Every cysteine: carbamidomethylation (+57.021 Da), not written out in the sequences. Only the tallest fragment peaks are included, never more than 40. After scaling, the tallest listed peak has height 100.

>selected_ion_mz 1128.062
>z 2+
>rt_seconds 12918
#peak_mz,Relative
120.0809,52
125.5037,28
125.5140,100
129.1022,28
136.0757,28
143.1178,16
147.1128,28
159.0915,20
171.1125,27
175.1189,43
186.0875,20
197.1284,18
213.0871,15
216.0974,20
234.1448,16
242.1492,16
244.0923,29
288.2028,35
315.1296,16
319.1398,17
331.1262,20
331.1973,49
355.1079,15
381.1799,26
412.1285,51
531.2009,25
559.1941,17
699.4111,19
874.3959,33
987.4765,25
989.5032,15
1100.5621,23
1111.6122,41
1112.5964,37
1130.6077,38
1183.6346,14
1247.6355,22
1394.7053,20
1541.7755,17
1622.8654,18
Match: AVANETGAFFFLIN(-nh3)GPEIM(ox)SK
Confidence: medium
Assignments:
- 120.0809: Imm-F
- 129.1022: y1-H2O
- 143.1178: a2
- 147.1128: y1
- 171.1125: b2
- 234.1448: y2
- 242.1492: b3
- 315.1296: int. ANE
- 381.1799: y3
- 874.3959: y8
- 987.4765: y9
- 1100.5621: y10
- 1183.6346: y11-CH4SO
- 1247.6355: y11
- 1394.7053: y12
- 1541.7755: y13

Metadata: The analysed material came from Homo sapiens. Experimental condition: strain: SUM159; material: cancer cells; resistance: MZ1-resistant; extract: total proteome. Digest: trypsin. Peptides were fragmented with HCD.